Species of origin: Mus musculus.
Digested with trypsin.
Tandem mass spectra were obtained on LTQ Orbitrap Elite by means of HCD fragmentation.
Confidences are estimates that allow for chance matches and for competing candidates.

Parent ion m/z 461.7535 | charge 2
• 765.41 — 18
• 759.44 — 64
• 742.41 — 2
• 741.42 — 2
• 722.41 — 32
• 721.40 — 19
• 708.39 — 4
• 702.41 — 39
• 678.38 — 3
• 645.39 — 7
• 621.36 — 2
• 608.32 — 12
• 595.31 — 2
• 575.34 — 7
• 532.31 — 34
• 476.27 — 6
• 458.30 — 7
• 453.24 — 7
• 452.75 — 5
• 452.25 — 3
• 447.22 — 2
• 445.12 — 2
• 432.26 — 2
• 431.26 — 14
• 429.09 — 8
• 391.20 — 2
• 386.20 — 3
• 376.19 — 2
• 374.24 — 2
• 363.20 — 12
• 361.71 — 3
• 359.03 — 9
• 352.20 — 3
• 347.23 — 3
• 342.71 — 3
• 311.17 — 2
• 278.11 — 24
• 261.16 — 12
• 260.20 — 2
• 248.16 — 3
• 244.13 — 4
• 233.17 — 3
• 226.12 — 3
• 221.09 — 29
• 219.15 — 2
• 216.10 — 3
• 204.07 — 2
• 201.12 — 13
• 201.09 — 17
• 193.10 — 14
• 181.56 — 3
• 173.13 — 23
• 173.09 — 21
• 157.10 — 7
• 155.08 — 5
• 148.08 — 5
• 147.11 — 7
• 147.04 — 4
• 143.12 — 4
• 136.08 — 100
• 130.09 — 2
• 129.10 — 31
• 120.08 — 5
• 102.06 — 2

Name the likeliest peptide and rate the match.
1. YGGLTGLNK (99%)

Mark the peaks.
y1-H2O (129.10), y1-NH3 (130.09), imm Y (136.08), y1 (147.11), a2 (193.10), b2 (221.09), y2-NH3 (244.13), y2 (261.16), b3 (278.11), y7-H2O^2+ (342.71), a4 (363.20), y3 (374.24), internal TGLN (386.20), b4 (391.20), y4 (431.26), precursor-H2O^2+ (452.75), precursor-NH3^2+ (453.24), y5 (532.31), y6 (645.39), y7 (702.41), y8-H2O (741.42), y8-NH3 (742.41), y8 (759.44)

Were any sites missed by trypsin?
It has none.

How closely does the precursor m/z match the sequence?
The calculated m/z comes out at 461.7533, for an error of +0.5 ppm.

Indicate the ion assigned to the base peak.
The peak at m/z 136.08 comes from imm Y, that is, the immonium ion of tyrosine.